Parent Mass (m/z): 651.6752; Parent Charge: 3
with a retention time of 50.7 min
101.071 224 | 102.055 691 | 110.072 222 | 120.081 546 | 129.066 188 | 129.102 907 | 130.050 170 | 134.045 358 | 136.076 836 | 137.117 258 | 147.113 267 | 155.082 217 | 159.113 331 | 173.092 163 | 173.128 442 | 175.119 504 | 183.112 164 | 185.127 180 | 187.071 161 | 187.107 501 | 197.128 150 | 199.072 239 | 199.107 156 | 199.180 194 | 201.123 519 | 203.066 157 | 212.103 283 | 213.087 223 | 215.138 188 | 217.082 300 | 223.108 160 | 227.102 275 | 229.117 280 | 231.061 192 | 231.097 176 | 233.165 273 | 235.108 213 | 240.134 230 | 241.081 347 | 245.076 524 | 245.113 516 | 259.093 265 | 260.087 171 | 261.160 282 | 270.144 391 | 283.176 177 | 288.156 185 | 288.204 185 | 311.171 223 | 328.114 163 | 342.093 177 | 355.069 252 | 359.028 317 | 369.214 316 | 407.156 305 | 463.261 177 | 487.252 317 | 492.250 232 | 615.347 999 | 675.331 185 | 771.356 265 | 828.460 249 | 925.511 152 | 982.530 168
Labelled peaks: imm Q 101.071 | a1 102.055 | y1-18 129.102 | y1 147.113 | b2-18 240.134 | y10^2 463.261 | y6 615.347 | b8 771.356 | y9 828.460 | y10 925.511 | y11 982.530
Rank 1: EKGAEAANVTGPGGVPVQGSK
Probability: 0.90
Formula: C82H137N25O30
Calculated mass: 1951.9963 Da
Precursor error: +3.8 ppm
Share of listed intensity explained: 23%
Bond coverage: 6 of 20
Neutral mass: 1952.004 Da

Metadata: The material is from Homo sapiens. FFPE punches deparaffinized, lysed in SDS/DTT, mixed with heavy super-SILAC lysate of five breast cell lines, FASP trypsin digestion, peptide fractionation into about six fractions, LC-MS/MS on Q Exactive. Experimental condition: material: breast tumour tissue (FFPE) spiked with super-SILAC mix. Ions fragmented via HCD.